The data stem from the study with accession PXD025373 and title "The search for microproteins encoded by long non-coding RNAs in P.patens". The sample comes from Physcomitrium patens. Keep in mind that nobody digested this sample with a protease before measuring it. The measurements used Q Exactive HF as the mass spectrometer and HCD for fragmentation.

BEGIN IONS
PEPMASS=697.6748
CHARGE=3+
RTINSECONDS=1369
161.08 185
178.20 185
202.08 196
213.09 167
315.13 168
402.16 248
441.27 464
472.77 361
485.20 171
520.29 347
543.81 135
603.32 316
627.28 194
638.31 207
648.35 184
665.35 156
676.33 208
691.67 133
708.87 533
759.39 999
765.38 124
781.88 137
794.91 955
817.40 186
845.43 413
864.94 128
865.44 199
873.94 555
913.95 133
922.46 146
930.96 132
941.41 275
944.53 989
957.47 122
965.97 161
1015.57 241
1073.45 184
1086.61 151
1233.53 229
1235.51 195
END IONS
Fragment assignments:
520.29: y4
648.35: y5
944.53: y8
472.77: y8^2
1015.57: y9
1086.61: y10
543.81: y10^2
665.35: y12^2
708.87: y13^2
759.39: y14^2
794.91: y15^2
845.43: y16^2
873.94: y17^2
930.96: y18^2
402.16: b4
864.94: y17-H2O^2
865.44: y17-NH3^2
922.46: y18-NH3^2
965.97: y19-NH3^2
213.09: b2-H2O
485.20: b5-H2O
691.67: precursor-H2O^3
202.08: int(SN)
315.13: int(NEA)
Peptide: (+42.01)-TSNGTATSNEAAPAKQPTFR
Estimated confidence: 99%
Next best: none found
Mods: acetylation on the N-terminus | Monoisotopic mass: 2090.0029 Da | Share of listed intensity explained: 70% | Backbone bonds with an ion: 12 of 19 | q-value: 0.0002 | Source protein: inorganic diphosphatase (LOC112290549, A9SZJ2) | Residues: 2-21